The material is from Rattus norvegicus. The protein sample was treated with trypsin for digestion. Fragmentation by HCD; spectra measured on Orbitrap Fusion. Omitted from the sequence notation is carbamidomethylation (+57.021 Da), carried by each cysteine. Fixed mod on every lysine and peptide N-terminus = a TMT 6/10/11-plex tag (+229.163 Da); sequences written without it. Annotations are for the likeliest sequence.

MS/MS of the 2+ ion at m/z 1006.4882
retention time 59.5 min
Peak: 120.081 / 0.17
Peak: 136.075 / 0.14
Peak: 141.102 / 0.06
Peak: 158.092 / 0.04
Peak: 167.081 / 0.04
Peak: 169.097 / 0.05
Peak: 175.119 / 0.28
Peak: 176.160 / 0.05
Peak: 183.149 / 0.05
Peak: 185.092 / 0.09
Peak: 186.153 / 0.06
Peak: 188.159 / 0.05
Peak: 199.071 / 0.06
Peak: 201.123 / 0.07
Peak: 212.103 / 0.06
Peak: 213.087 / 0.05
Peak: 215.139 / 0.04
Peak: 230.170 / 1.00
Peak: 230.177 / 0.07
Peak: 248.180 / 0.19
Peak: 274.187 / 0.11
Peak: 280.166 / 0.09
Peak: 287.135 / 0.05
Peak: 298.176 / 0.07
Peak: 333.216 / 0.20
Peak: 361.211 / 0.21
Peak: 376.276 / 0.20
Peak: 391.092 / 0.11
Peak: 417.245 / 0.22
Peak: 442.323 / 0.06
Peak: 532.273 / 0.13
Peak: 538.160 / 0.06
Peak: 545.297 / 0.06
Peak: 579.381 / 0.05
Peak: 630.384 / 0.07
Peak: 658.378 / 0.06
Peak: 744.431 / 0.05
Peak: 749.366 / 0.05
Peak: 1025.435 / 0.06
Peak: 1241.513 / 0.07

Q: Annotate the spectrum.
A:
m/z 120.081: imm(F)
m/z 158.092: y1-NH3
m/z 175.119: y1
m/z 230.170: cleaved tag
m/z 280.166: PSL-H2O internal
m/z 287.135: y2-NH3
m/z 298.176: PSL internal
m/z 333.216: a1
m/z 361.211: b1
m/z 391.092: CDD internal
m/z 417.245: y3
m/z 532.273: y4
m/z 538.160: FCDD internal
m/z 545.297: b3
m/z 630.384: a4
m/z 658.378: b4
m/z 1025.435: y8
m/z 1241.513: y10

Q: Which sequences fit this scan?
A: MPSLLSEAFCDDLER (99%)

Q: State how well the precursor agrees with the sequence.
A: The calculated value is m/z 1006.4870, and the resulting error is +1.2 ppm.